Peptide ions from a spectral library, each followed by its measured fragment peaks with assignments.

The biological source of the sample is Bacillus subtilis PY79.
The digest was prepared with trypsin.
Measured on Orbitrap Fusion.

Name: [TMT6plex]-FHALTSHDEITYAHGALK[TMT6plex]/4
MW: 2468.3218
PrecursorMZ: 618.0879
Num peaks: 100
110.071 98 immonium H
136.076 14 immonium Y
150.113 2
167.093 2 internal HG-CO
176.160 4
178.233 5
181.108 4 internal HA-CO
188.160 3
195.088 6 internal HG
197.103 3 internal SH-CO
209.103 5 internal HA
225.098 7 internal SH
230.170 30 whole tag
237.124 2
245.077 5 internal DE
248.114 3
248.181 7
253.093 10 internal HD
259.264 73
279.174 3
326.172 2
336.156 2 internal TYA
340.126 5 internal SHD
349.244 4 a1
364.126 2 internal HDE-H2O
376.276 42 y1
382.136 4 internal HDE
395.742 4
425.744 3
434.749 2 b6-H2O++
441.173 5 internal TSHD
441.200 3
459.210 2 internal DEIT
469.169 4 internal SHDE
486.303 25 a2
489.281 2
489.361 31 y2
505.298 4
512.284 5 b7++
514.299 85 b2
531.242 5
533.806 2
545.317 2 y8++
554.258 2
557.341 5 a3
560.398 26 y3
560.793 4 b8-H2O++
569.296 3
570.217 4
578.257 3
585.336 63 b3
590.389 2
597.351 3
600.357 2
616.417 2
633.817 2
665.293 2
666.382 2 y10++
667.858 2
670.426 10 a4
681.857 3 b10-H2O++
683.300 4
698.420 32 b4
714.368 2
723.375 6
753.470 27
754.479 40 y5
759.339 2
766.337 2
781.457 18 b5-H2O
792.422 2 y12++
799.468 17 b5
799.915 2
808.923 2
825.517 17 y6
830.370 5
850.481 6
858.506 4 a6
858.939 3
868.490 15 b6-H2O
886.499 11 b6
988.579 7 y7
995.564 11
1005.549 6 b7-H2O
1076.666 4
1089.628 10 y8
1138.596 77 b8
1239.635 18 a9
1249.614 10 b9-H2O
1267.629 100 b9
1352.719 13 a10
1380.714 25 b10
1437.740 9
1446.770 10 y11
1463.752 86 b11-H2O
1481.765 14 b11
1626.813 6 b12-H2O
1644.828 7 b12
1909.933 3 b15
2265.318 4
Chance of being right: 99%

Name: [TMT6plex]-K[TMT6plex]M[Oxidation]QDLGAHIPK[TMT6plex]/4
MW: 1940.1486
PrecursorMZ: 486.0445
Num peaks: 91
110.071 48 immonium H
120.081 1
136.076 1
175.119 1
176.160 3
188.160 2
223.156 2
230.171 28 whole tag
248.181 9
259.265 83
285.135 2
301.244 3
313.245 1
315.203 2
315.260 2
317.259 2
329.239 3
330.271 1
332.233 1
358.740 2
376.277 27 y1
386.261 3
429.303 1
437.287 2
442.324 1
456.780 1
468.274 1
472.327 3
473.330 100 y2
499.346 1
523.346 3
530.352 3
541.833 3
549.343 1
549.845 2
558.346 2
559.434 4 a1
573.832 3
577.351 2
586.414 3 y3
587.427 2 b1
595.351 1 y9-H2O++
609.350 2
631.394 3
640.873 1
643.437 3
648.910 4
649.364 2
649.410 8
686.410 4
688.477 2
717.482 1
742.504 1
744.515 2
798.525 2 b3-CH4SO
813.537 9
814.467 2
841.568 2
854.561 2
868.549 2
882.558 4
896.537 3
913.554 31 b4-CH4SO
925.529 2
967.610 5
969.574 2
977.550 23 b4
995.605 1
996.566 3
1026.644 9 b5-CH4SO
1032.569 1
1061.565 2
1083.660 66 b6-CH4SO
1090.636 8 b5
1119.667 3 a6
1123.628 2
1126.699 35
1138.687 2
1140.632 4
1141.678 1
1142.622 2
1147.657 62 b6
1154.696 60 b7-CH4SO
1190.699 38 a7
1218.697 67 b7
1263.760 19
1281.755 7
1291.754 4 b8-CH4SO
1298.754 17
1327.760 14 a8
1355.753 4 b8
Chance of being right: 99%

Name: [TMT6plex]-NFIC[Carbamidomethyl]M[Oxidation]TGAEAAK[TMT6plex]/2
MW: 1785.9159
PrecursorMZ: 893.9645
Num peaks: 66
120.081 1 immonium F
150.094 3
150.115 6
150.146 1
159.077 1
159.133 1
176.160 4
178.235 4
188.160 3
221.129 2
230.170 28 whole tag
248.181 4
259.267 100
273.213 1
316.218 5 a1
344.214 20 b1
345.123 1
345.197 2
376.276 12 y1
422.787 1
433.298 4
447.313 10 y2
463.287 14 a2
491.282 25 b2
518.351 10 y3
559.344 2
576.371 4 a3
604.367 16 b3
604.418 1
629.384 1 y4-H2O
647.397 4 y4
663.105 1
673.389 2
705.361 5
718.431 3 y5
719.375 1
736.403 7 a4
764.398 8 b4
775.454 15 y6
803.453 1
847.433 3 b5-CH4SO
852.962 1
861.968 16 parent-CH4SO++
876.500 5 y7
884.476 1
920.489 1
933.521 7
948.481 2 b6-CH4SO
959.539 6 y8-CH4SO
961.456 2
963.699 1
966.362 1
1002.545 2
1005.507 3 b7-CH4SO
1034.522 2
1076.540 2 b8-CH4SO
1119.567 8 y9-CH4SO
1205.585 5 b9-CH4SO
1232.652 4 y10-CH4SO
1276.622 2 b10-CH4SO
1347.653 2 b11-CH4SO
1379.719 2 y11-CH4SO
1382.060 1
1564.802 9
1566.820 2
1637.875 7
Chance of being right: 99%